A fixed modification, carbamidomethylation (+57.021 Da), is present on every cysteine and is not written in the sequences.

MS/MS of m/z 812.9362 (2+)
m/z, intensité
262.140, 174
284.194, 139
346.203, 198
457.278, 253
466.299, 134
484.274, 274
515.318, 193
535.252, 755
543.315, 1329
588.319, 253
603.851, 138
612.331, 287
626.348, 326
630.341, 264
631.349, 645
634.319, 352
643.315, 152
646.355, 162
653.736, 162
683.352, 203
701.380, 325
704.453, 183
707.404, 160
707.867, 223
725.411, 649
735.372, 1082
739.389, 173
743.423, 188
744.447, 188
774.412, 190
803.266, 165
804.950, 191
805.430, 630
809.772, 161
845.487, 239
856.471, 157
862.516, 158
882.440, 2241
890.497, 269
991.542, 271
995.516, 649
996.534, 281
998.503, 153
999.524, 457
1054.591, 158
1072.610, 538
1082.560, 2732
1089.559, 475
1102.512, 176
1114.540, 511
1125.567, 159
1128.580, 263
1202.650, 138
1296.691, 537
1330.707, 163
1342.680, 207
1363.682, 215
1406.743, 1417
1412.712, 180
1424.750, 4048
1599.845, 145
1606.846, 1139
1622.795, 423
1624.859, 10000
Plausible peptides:
  SIQK[hydroxyisobutyryl]SIFTVCLDK [90%]
Elemental formula: C72H121N17O23S
Calculated mass: 1623.8542 Da
Bonds covered: 9 of 12
Observed mass: 1623.858 Da
Matched peaks: 262.140 is y2 | 535.252 is y4 | 634.319 is y5 | 735.372 is y6 | 882.440 is y7 | 995.516 is y8 | 1082.560 is y9 | 1296.691 is y10 | 1424.750 is y11 | 543.315 is b4 | 630.341 is b5 | 743.423 is b6 | 890.497 is b7 | 991.542 is b8 | 1406.743 is y11-H2O | 612.331 is b5-H2O | 725.411 is b6-H2O | 1072.610 is b9-H2O | 515.318 is a4 | 1624.859 is prec

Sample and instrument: Sample origin: Mus musculus. Recorded for this sample: material: kidney. Digestion was done with trypsin. Source instrument: timsTOF Pro. Multiply charged fragments may be listed at their singly charged m/z, since the data were charge-deconvoluted.